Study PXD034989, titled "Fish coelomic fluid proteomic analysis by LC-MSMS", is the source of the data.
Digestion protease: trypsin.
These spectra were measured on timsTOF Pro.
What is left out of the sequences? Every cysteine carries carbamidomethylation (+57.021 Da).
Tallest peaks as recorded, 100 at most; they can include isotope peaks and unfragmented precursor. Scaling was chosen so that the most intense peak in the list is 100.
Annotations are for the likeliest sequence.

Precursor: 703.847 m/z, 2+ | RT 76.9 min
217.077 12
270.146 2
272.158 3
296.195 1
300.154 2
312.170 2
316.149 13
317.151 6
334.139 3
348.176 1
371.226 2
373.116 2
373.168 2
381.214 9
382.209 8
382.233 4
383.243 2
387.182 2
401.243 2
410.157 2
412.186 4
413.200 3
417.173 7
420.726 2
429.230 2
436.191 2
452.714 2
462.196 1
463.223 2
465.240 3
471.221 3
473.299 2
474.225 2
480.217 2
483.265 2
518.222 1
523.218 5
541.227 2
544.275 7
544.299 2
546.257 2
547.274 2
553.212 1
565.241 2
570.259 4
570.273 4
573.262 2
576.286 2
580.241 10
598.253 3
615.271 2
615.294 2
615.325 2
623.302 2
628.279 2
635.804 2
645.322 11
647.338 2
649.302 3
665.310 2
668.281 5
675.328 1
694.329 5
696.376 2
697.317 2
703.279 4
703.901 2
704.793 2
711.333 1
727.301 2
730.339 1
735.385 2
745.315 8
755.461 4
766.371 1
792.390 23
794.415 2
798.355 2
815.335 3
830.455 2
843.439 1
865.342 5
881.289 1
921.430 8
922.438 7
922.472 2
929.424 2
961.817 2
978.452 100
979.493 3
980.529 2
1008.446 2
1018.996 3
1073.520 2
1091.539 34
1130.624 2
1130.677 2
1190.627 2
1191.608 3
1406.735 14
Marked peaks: y3 +FSK = 381.21; y4 +Y = 544.28; y5 +T = 645.32; y6 +F = 792.39; y7 +E = 921.43; y8 +G = 978.45; y9 +L = 1091.54; b3 +TDV = 316.15; b4 +L = 429.23; b6 +GE = 615.29; y9-H2O = 1073.52; int LGE = 300.15; int GEF = 334.14; int FTY = 412.19; int EFTY = 541.23; b3 isotope = 317.15; y7 isotope = 922.44
Shortlist:
- TDVLGEFTYFSK, 0.99
Mods: none | Elemental formula: C66H95N13O21 | Matched intensity: 51% | Bonds covered: 7 of 11 | Order not fixed by the main ion series: T1-V3, F10-K12